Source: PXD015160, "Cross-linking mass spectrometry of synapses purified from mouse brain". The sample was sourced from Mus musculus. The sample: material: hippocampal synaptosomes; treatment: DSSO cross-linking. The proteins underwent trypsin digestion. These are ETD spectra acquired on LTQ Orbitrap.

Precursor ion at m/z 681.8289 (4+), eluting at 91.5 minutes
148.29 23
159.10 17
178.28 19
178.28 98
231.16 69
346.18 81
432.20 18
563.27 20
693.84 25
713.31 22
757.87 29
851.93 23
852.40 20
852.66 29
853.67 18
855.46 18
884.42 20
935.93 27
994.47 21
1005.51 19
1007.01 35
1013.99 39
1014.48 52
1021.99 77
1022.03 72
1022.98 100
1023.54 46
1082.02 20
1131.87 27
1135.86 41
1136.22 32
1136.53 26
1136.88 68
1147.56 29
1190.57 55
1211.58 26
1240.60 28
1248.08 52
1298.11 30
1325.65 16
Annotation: z3 at 432.20 | z7 at 855.46 | z12++ at 693.84 | z13++ at 757.87 | z19++ at 1007.01 | z22++ at 1190.57 | z23++ at 1248.08 | z24+++ at 884.42 | c2 at 231.16 | c3 at 346.18 | c6 at 713.31 | c12 at 1211.58 | c18++ at 935.93 | c19++ at 1013.99 | c22++ at 1147.56 | c23++ at 1240.60 | c24++ at 1298.11
Peptide: GRDGYM[Oxidation]GIGLSAQGVNM[Oxidation]NRLPGWDK (strong)
PTMs: oxidation on M6 and oxidation on M17
Theoretical neutral mass: 2723.2908 Da
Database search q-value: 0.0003
Measured neutral mass: 2723.286 Da